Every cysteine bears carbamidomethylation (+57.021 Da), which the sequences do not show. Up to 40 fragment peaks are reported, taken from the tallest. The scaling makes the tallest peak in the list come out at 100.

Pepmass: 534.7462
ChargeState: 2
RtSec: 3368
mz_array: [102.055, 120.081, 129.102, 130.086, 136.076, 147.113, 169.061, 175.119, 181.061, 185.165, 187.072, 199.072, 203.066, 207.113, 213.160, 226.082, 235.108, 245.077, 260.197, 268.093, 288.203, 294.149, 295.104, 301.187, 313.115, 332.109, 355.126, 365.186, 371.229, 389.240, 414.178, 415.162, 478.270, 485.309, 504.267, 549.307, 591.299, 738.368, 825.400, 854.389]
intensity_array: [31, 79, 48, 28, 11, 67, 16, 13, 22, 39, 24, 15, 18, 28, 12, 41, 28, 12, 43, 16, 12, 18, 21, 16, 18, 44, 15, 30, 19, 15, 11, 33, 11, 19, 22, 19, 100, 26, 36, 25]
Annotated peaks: 147.113 [y1 +K] | 260.197 [y2 +L] | 389.240 [y3 +E] | 504.267 [y4 +D] | 591.299 [y5 +S] | 738.368 [y6 +F] | 825.400 [y7 +S] | 129.102 [y1-18] | 130.086 [y1-17] | 371.229 [y3-18] | 226.082 [b2-18] | 313.115 [b3-18] | 102.055 [a1] | 203.066 [SD internal] | 207.113 [SF-28 internal] | 235.108 [SF internal] | 245.077 [DE internal] | 332.109 [SDE internal] | 120.081 [immonium F]
Plausible peptides:
1. ENSFSDELK, 0.99
Elemental formula: C45H69N11O19; Matched intensity: 64%; Protein match: Pyruvate, phosphate dikinase (ppdK, D5RDT8); Position in protein: 491-499; Species: Fusobacterium nucleatum; Neutral mass: 1067.478 Da

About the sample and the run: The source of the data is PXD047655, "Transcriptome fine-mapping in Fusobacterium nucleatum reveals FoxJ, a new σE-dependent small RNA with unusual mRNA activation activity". The specimen is from Fusobacterium nucleatum subsp. nucleatum ATCC 23726. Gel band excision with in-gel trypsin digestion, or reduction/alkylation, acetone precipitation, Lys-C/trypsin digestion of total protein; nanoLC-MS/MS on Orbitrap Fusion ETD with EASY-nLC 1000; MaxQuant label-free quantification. Recorded for this sample: strain: ATCC 23726; material: cells; genome: NZ_CP028109.1. Digestion enzyme: trypsin. The instrument was Orbitrap Fusion, and the fragmentation method was HCD.